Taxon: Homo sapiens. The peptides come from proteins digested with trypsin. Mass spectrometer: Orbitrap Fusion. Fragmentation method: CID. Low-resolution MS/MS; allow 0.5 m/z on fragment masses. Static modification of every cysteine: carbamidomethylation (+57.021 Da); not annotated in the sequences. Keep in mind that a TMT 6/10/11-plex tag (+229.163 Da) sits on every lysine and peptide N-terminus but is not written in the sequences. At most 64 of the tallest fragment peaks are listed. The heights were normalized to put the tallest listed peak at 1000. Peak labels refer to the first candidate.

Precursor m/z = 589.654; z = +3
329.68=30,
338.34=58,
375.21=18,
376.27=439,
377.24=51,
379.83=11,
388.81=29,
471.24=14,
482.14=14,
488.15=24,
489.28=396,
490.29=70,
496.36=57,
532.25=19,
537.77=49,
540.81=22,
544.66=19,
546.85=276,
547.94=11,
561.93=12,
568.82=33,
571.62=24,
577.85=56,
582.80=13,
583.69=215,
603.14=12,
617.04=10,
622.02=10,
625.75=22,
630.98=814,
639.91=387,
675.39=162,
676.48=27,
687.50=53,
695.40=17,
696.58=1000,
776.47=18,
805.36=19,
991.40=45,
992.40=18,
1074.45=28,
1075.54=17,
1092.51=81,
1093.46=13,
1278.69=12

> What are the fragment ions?
376.27 [y(1)], 489.28 [y(2)], 675.39 [y(3)], 338.34 [y(3)^2+], 776.47 [y(4)], 388.81 [y(4)^2+], 532.25 [b(3)], 805.36 [b(6)], 991.40 [b(7)], 496.36 [b(7)^2+], 1092.51 [b(8)], 546.85 [b(8)^2+], 639.91 [b(9)^2+], 696.58 [b(10)^2+], 1074.45 [b(8)-H2O], 537.77 [b(8)-H2O^2+], 630.98 [b(9)-H2O^2+], 687.50 [b(10)-H2O^2+], 583.69 [p-H2O^3+], 377.24 [y(1) 13C], 490.29 [y(2) 13C], 676.48 [y(3) 13C], 992.40 [b(7) 13C], 1075.54 [b(8)-H2O 13C], 1093.46 [b(8) 13C]

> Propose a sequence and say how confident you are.
SSQTGDWTWLK
Confidence in the match: confident, 99%

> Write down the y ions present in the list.
y1, y2, y3 and y4.

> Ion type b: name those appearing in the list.
b3, b6, b7, b8, b9 and b10.